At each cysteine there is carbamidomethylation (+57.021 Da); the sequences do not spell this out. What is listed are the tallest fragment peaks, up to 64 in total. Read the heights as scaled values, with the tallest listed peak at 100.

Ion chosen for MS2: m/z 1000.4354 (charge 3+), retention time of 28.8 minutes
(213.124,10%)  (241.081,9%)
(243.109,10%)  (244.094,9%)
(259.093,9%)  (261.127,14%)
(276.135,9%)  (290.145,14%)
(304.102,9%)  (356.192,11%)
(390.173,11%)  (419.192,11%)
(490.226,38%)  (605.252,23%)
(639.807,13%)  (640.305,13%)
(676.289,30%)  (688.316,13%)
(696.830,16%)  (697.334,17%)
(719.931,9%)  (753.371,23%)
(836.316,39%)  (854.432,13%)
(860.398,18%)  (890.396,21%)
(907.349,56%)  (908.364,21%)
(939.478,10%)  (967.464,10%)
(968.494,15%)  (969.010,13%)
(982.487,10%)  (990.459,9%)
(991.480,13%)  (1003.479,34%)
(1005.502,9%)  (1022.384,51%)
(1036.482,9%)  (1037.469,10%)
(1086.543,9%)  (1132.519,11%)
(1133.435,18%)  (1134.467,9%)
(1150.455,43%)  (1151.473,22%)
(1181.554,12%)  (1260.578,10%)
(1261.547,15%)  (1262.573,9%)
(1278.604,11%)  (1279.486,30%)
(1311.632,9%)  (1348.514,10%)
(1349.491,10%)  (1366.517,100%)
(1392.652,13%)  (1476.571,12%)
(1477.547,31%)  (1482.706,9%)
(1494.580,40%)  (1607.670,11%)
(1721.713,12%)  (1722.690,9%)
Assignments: 290.145 y2 +DR, 419.192 y3 +E, 490.226 y4 +A, 605.252 y5 +D, 676.289 y6 +A, 836.316 y7 +C, 907.349 y8 +A, 1022.384 y9 +D, 1150.455 y10 +Q, 1279.486 y11 +E, 1366.517 y12 +S, 1494.580 y13 +Q, 1607.670 y14 +L, 1721.713 y15 +N, 261.127 b2 +LM(+15.99), 390.173 b3 +E, 890.396 b7, 1003.479 b8 +L, 1278.604 b10 +FQ, 639.807 b10 2+, 1392.652 b11 +N, 696.830 b11 2+, 753.371 b12 2+ +L, 1133.435 y10-NH3, 1348.514 y12-H2O, 1349.491 y12-NH3, 1476.571 y13-H2O, 1477.547 y13-NH3, 939.478 b8-CH4SO, 1086.543 b9-CH4SO, 1132.519 b9-H2O, 1260.578 b10-H2O, 688.316 b11-NH3 2+, 241.081 internal EE-H2O, 243.109 internal QN, 244.094 internal NE, 259.093 internal EE, 276.135 internal FQ, 356.192 internal QNL, 640.305 b10 2+ isotope, 697.334 b11 2+ isotope
Peptide matches:
- LM(+15.99)EEKNELFQNLQSEQDACADAEDR | very high
Elemental formula: C121H191N35O50S2
Calculated monoisotopic mass: 2998.2920 Da
Error: -2.6 ppm
Intensity explained: 76%
Cleavages seen: 18 of 24
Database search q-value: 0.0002
Protein match: Myosin motor domain-containing protein (pdam_00004233, A0A3M6UH47)
Observed mass: 2998.284 Da
Stretches of unproven order: L1-M2, E4-E7, F9-Q10, D24-R25

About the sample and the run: The specimen is from Pocillopora acuta. Sample conditions: material: whole larvae (pool of 10); time: planula larva. The peptides come from proteins digested with trypsin. Note that the data were acquired on Q Exactive HF with HCD fragmentation.